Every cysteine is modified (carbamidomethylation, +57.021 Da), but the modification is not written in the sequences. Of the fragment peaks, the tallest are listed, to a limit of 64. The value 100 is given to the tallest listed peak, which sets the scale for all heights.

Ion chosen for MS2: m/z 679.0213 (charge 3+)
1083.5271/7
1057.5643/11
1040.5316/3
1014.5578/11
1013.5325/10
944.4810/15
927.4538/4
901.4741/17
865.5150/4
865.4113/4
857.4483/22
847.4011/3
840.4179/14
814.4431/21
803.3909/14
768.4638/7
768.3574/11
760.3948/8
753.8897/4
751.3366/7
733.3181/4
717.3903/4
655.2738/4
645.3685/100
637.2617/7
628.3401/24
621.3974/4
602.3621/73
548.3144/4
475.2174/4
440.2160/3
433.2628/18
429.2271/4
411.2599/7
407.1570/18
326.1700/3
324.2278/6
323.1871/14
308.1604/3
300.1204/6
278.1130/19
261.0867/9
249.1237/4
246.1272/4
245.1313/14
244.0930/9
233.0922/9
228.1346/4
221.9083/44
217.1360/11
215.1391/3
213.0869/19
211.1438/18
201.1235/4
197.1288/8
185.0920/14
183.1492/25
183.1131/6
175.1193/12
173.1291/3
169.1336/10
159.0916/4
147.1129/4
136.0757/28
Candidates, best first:
  YNEITFPILSPDPTTK[Carbamyl]R - 90%
Modified residues: carbamylation on K16; Calculated monoisotopic mass: 2034.0422 Da; Bond coverage: 11 of 16; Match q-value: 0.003; Measured neutral mass: 2034.042 Da; Order not shown by the fragments: Y1-N2, I4-F6, T14-K16
Peaks accounted for:
1083.5271/7 <none>
1057.5643/11 <y9>
1040.5316/3 <y9-NH3>
1014.5578/11 <none>
1013.5325/10 <none>
944.4810/15 <y8>
927.4538/4 <y8-NH3>
901.4741/17 <none>
865.5150/4 <none>
865.4113/4 <b7>
857.4483/22 <y7>
847.4011/3 <b7-H2O>
840.4179/14 <y7-NH3>
814.4431/21 <none>
803.3909/14 <none>
768.4638/7 <none>
768.3574/11 <b6>
760.3948/8 <y6>
753.8897/4 <none>
751.3366/7 <b6-NH3>
733.3181/4 <none>
717.3903/4 <none>
655.2738/4 <none>
645.3685/100 <y5>
637.2617/7 <none>
628.3401/24 <y5-NH3>
621.3974/4 <none>
602.3621/73 <none>
548.3144/4 <y4>
475.2174/4 <none>
440.2160/3 <none>
433.2628/18 <none>
429.2271/4 <y7^2>
411.2599/7 <internal PILS>
407.1570/18 <b3>
326.1700/3 <none>
324.2278/6 <internal PIL>
323.1871/14 <y5^2>
308.1604/3 <none>
300.1204/6 <internal SPD>
278.1130/19 <b2>
261.0867/9 <b2-NH3>
249.1237/4 <internal TF>
246.1272/4 <none>
245.1313/14 <none>
244.0930/9 <internal NE>
233.0922/9 <none>
228.1346/4 <none>
221.9083/44 <none>
217.1360/11 <none>
215.1391/3 <internal IT>
213.0869/19 <internal PD>
211.1438/18 <internal PI>
201.1235/4 <internal LS>
197.1288/8 <internal IT-H2O>
185.0920/14 <internal SP>
183.1492/25 <internal PI-CO>
183.1131/6 <internal LS-H2O>
175.1193/12 <y1>
173.1291/3 <internal LS-CO>
169.1336/10 <none>
159.0916/4 <none>
147.1129/4 <none>
136.0757/28 <immonium Y>

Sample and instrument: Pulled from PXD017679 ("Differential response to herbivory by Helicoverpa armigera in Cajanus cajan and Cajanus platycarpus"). The material is from Cajanus cajan. Digestion: trypsin. Spectra were acquired on Q Exactive HF.